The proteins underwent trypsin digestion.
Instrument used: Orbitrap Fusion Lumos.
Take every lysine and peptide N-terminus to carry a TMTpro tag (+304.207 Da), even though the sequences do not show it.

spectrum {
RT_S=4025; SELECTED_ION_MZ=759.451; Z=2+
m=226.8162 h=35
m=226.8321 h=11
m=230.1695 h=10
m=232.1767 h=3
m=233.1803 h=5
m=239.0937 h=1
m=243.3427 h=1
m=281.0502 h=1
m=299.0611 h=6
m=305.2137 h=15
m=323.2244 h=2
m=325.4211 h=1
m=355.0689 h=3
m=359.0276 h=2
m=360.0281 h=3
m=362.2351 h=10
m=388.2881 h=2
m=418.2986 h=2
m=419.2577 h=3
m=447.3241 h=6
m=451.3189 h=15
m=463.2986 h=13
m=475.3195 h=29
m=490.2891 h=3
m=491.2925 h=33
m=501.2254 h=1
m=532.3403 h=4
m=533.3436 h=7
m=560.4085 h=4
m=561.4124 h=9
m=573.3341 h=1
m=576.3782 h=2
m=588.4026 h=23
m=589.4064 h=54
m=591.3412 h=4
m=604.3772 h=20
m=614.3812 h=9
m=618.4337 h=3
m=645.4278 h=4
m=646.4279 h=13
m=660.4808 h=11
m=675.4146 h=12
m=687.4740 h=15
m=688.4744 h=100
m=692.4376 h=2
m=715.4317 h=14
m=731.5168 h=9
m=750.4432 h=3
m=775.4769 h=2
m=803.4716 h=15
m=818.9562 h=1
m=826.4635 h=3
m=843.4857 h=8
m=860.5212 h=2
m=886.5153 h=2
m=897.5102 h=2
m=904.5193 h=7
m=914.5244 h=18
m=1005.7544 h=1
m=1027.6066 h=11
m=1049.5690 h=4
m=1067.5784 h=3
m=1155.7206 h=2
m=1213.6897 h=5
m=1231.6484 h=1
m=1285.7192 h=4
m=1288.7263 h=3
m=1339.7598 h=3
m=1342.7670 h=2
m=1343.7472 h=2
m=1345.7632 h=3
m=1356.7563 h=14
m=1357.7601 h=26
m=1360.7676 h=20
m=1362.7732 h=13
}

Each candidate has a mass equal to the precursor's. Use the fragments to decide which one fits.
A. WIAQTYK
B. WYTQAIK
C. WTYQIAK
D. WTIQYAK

WIAQTYK, labeled A.

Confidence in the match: 99%
Explained peaks:
451.3189 → y1
614.3812 → y2
715.4317 → y3
843.4857 → y4
914.5244 → y5
1027.6066 → y6
491.2925 → b1
604.3772 → b2
675.4146 → b3
803.4716 → b4
904.5193 → b5
1067.5784 → b6
826.4635 → y4-NH3
886.5153 → b5-H2O
1049.5690 → b6-H2O
463.2986 → a1
576.3782 → a2
775.4769 → a4
750.4432 → precursor-H2O 2+
305.2137 → cleaved tag